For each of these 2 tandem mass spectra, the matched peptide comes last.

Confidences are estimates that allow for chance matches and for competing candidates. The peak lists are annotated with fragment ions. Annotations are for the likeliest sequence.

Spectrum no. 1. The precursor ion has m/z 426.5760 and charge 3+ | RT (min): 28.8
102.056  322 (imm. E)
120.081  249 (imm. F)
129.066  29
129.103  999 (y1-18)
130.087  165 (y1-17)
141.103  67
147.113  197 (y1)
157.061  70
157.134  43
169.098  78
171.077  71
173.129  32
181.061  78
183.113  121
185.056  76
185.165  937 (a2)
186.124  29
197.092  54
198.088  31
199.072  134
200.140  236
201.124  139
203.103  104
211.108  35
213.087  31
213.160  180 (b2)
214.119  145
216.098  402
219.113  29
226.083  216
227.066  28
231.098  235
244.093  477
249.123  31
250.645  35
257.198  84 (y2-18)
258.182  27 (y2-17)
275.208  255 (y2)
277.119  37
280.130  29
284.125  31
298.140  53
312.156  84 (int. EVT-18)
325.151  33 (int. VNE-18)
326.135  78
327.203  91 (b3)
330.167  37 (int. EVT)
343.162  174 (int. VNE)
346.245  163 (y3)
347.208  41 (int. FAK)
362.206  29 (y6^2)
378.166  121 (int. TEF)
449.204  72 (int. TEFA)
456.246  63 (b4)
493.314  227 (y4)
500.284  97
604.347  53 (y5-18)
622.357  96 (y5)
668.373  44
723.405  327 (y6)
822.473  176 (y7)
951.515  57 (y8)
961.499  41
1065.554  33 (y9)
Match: LVNEVTEFAKK
Chance of being right: 99%
PTMs: none
Precursor error: +2.7 ppm
Order not fixed by the main ion series: L1-V2

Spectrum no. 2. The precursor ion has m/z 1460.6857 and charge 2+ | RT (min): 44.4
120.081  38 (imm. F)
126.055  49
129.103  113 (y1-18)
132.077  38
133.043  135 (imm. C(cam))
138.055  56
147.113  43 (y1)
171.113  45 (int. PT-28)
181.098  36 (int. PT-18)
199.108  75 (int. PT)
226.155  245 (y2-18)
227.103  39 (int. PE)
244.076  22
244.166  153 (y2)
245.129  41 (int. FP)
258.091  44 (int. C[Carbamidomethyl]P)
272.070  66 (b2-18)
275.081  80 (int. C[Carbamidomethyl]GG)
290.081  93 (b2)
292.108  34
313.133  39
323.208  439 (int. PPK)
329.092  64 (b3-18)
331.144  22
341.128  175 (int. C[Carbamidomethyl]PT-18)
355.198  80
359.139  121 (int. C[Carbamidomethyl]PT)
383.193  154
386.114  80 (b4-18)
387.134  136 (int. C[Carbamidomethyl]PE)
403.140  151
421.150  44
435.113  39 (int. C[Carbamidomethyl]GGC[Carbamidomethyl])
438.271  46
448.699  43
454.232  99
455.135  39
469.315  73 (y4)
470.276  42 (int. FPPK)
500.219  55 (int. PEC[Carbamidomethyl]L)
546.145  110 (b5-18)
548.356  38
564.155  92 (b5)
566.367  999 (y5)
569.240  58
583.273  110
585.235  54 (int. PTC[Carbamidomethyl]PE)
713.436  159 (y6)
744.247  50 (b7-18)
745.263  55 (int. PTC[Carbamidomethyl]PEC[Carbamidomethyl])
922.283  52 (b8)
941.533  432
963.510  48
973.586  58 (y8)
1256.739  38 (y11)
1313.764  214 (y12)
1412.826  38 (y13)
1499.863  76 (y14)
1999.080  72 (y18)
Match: EC[Carbamidomethyl]GGC[Carbamidomethyl]PTC[Carbamidomethyl]PEC[Carbamidomethyl]LSVGPSVFIFPPKPK
Chance of being right: 99%
PTMs: carbamidomethylation on C2, carbamidomethylation on C5, carbamidomethylation on C8 and carbamidomethylation on C11
Precursor error: +4.8 ppm
Order not fixed by the main ion series: E1-C2, G3-C5, P6-C8, P9-L12, P16-V18, F19-I20, P23-K24

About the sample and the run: This one is from Equus caballus. enzyme=trypsin. Analysis was carried out on Q Exactive.